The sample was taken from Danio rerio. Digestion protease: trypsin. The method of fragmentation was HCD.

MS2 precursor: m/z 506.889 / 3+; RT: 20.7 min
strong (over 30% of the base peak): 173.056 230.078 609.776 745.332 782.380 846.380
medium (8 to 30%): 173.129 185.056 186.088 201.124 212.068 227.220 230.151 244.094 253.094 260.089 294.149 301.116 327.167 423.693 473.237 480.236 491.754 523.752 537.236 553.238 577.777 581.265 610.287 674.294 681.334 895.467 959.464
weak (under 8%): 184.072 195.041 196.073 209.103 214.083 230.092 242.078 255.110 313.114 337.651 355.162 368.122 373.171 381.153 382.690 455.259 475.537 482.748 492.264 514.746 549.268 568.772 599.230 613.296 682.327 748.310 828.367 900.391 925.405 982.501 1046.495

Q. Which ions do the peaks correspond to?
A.
294.149,y2
537.236,y4
674.294,y5
337.651,y5^2+
745.332,y6
373.171,y6^2+
846.380,y7
423.693,y7^2+
959.464,y8
480.236,y8^2+
1046.495,y9
523.752,y9^2+
581.265,y10^2+
609.776,y11^2+
173.056,b2
230.078,b3
301.116,b4
230.151,y2-CH4SO
473.237,y4-CH4SO
681.334,y6-CH4SO
782.380,y7-CH4SO
828.367,y7-H2O
895.467,y8-CH4SO
982.501,y9-CH4SO
491.754,y9-CH4SO^2+
514.746,y9-H2O^2+
549.268,y10-CH4SO^2+
577.777,y11-CH4SO^2+
212.068,b3-H2O
173.129,internal SL-CO
186.088,internal GGA
201.124,internal SL
209.103,internal AH
242.078,internal GDS-H2O
244.094,internal NE
260.089,internal GDS
381.153,internal HNE

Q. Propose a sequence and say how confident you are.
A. DGGAGDSLTAHNEM(+15.99)K (99%)

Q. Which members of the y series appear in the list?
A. y2, y4, y5, y6, y7, y8, y9, y10 and y11.

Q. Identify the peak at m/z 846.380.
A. The signal at m/z 846.380 corresponds to y7, namely the last 7 residues (TAHNEMK), charge 1+.